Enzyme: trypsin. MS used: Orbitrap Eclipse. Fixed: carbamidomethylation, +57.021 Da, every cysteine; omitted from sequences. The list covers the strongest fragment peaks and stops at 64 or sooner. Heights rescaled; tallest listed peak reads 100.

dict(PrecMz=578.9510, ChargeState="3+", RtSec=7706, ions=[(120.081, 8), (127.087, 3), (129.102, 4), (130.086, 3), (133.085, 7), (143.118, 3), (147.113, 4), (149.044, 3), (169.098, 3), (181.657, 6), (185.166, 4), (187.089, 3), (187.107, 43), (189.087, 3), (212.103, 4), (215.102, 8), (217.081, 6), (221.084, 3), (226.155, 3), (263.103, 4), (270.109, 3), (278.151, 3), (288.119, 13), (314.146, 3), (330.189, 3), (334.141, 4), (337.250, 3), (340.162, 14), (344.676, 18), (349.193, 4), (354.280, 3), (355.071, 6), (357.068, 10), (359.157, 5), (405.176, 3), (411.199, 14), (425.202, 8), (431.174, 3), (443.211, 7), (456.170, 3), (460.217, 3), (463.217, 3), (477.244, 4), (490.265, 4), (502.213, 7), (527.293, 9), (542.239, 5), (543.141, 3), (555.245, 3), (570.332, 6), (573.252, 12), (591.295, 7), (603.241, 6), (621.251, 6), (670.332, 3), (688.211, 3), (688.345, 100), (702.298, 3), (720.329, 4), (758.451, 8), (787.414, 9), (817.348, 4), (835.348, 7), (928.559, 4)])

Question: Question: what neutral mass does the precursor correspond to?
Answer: Mass (neutral) 1733.831 Da, computed as (m/z − 1.00728) × 3.

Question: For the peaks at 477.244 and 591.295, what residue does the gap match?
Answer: Gap 114.051: asparagine (N), residue mass 114.043.

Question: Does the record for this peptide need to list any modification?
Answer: None.

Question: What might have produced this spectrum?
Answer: DVSEAAFDLVPNQAMK (confidence 0.99)

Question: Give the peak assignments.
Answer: y1 +K (147.113), y2 +M (278.151), y3 +A (349.193), y4 +Q (477.244), y5 +N (591.295), y6 +P (688.345), y6^2 (344.676), y7 +V (787.414), b2 +DV (215.102), b4 +SE (431.174), b5 +A (502.213), b6 +A (573.252), b7 +F (720.329), b8 +D (835.348), y1-H2O (129.102), y1-NH3 (130.086), y4-NH3 (460.217), b6-H2O (555.245), b7-H2O (702.298), b8-H2O (817.348), a2 (187.107), int(SE-CO) (189.087), int(PN) (212.103), int(SE) (217.081), int(FD) (263.103), int(SEA-H2O) (270.109), int(SEA) (288.119), int(NQA) (314.146), int(AFD) (334.141), int(PNQ) (340.162), int(SEAA) (359.157), int(AAFD) (405.176), int(PNQA) (411.199), int(PNQAM) (542.239), imm F (120.081)